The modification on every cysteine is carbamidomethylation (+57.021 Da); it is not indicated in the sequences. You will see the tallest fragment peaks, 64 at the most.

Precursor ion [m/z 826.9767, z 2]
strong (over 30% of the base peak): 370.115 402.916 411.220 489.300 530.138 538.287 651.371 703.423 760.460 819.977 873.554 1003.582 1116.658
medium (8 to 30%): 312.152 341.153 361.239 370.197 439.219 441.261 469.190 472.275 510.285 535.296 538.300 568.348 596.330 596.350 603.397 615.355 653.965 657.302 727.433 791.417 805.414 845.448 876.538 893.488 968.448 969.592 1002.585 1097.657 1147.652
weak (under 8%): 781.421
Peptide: [Gln->pyro-Glu]-QDIVVLELGTLQTLK
Confidence in the match: secure, 99%
Molecular formula: C75H129N17O24
Monoisotopic mass: 1651.9396 Da
Mass error: -0.5 ppm
Matched intensity: 41%
Bonds covered: 8 of 14
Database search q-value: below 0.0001
Protein match: Translation initiation factor IF-2 (infB, Q9AC25)
Measured neutral mass: 1651.939 Da
Marked peaks:
312.152  a3
361.239  y3
411.220  a4
439.219  b4
472.275  y4-NH3
489.300  y4
538.287  b5
651.371  b6
703.423  y6
760.460  y7
873.554  y8
893.488  b8
1002.585  y9
1097.657  y10-H2O

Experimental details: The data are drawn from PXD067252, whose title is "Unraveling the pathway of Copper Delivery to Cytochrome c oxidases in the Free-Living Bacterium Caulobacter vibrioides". Derived from Caulobacter vibrioides NA1000. Conditions of this sample: strain: NA1000; material: whole cells. Protease used: trypsin. Mass spectrometer: timsTOF Pro.